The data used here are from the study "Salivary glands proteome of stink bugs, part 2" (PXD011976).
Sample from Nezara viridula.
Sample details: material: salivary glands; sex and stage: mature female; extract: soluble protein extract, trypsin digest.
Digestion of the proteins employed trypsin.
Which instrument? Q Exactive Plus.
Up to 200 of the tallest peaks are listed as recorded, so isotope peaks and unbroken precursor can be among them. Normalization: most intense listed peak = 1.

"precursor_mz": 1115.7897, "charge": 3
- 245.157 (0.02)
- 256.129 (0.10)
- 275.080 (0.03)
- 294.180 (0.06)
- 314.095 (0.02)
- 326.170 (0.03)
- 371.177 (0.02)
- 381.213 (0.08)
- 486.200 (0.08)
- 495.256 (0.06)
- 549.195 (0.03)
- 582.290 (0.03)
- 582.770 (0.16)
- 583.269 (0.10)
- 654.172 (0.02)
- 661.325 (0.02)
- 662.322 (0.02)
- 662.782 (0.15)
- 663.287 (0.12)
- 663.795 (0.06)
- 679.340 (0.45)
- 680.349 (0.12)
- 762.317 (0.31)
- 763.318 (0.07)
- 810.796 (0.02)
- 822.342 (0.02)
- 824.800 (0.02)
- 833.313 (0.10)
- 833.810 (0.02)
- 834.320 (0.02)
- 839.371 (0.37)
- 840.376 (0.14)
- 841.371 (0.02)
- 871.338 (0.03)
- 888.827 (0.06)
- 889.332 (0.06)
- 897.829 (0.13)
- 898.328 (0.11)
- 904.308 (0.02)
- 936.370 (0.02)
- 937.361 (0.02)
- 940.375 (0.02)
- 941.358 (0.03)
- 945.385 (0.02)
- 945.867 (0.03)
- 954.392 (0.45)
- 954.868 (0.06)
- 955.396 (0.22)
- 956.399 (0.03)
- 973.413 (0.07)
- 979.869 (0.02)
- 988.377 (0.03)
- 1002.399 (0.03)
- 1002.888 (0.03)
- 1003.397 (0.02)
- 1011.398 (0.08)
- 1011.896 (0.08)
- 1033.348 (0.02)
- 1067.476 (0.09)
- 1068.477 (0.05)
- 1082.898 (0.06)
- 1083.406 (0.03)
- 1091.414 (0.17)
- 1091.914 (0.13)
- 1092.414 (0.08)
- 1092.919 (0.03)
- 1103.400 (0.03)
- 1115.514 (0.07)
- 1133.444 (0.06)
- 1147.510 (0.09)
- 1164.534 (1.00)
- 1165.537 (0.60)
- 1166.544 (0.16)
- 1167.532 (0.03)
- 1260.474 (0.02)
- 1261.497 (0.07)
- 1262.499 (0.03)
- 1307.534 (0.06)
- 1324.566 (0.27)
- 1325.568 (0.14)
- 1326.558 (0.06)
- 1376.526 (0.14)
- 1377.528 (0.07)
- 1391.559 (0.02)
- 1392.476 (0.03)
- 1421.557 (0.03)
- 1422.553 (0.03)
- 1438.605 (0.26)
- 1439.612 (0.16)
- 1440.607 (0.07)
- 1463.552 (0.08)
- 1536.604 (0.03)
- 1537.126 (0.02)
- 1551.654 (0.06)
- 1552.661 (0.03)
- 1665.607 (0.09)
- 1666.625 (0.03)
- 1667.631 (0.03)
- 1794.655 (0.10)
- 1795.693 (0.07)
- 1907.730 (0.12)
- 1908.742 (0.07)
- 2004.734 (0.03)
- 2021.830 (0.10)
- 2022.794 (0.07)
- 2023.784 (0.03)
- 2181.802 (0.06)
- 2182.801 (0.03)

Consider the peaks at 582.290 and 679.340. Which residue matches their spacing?
The separation is 97.050, consistent with proline (P) at residue mass 97.053.

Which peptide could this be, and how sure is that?
1) SSVC[Carbamidomethyl]DGRPNC[Carbamidomethyl]QDSSDELNC[Carbamidomethyl]PIDC[Carbamidomethyl]PSNSFK [0.99]

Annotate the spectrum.
256.129	b3-H2O+
275.080	int. NC[Carbamidomethyl]
294.180	y2+
326.170	int. PID
381.213	y3+
486.200	int. C[Carbamidomethyl]PID
495.256	y4+
549.195	b5+
582.290	y5+
582.770	y10++
583.269	y10++ isotope
661.325	y6-H2O+
662.322	y6-NH3+
662.782	y11++
663.287	y11++ isotope
679.340	y6+
680.349	y6+ isotope
762.317	b7+
763.318	b7+ isotope
822.342	y7-NH3+
824.800	b15-NH3++
833.313	b15++
833.810	b15++ isotope
839.371	y7+
840.376	y7+ isotope
888.827	b16-H2O++
889.332	b16-H2O++ isotope
897.829	b16++
898.328	b16++ isotope
936.370	y8-H2O+
937.361	y8-NH3+
945.385	b17-H2O++
945.867	b17-NH3++
954.392	y8+
955.396	y8+ isotope
956.399	y8+ 2nd isotope
973.413	b9+
1002.399	b18-H2O++
1002.888	b18-NH3++
1003.397	b18-NH3++ isotope
1011.398	b18++
1011.896	b18++ isotope
1067.476	y9+
1068.477	y9+ isotope
1082.898	b19-NH3++
1083.406	b19-NH3++ isotope
1091.414	b19++
1091.914	b19++ isotope
1092.414	b19++ 2nd isotope
1092.919	b19++ 3rd isotope
1133.444	b10+
1147.510	y10-NH3+
1164.534	y10+
1165.537	y10+ isotope
1166.544	y10+ 2nd isotope
1261.497	b11+
1262.499	b11+ isotope
1307.534	y11-NH3+
1324.566	y11+
1325.568	y11+ isotope
1376.526	b12+
1377.528	b12+ isotope
1421.557	y12-NH3+
1422.553	y12-NH3+ isotope
1438.605	y12+
1439.612	y12+ isotope
1440.607	y12+ 2nd isotope
1463.552	b13+
1536.604	y26++
1665.607	b15+
1794.655	b16+
1907.730	b17+
1908.742	b17+ isotope
2004.734	b18-NH3+
2181.802	b19+
2182.801	b19+ isotope

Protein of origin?
Basement membrane-specific heparan sulfate proteoglycan core protein (NEZAVI_LOCUS5247, A0A9P0EID5), residues 412 to 440.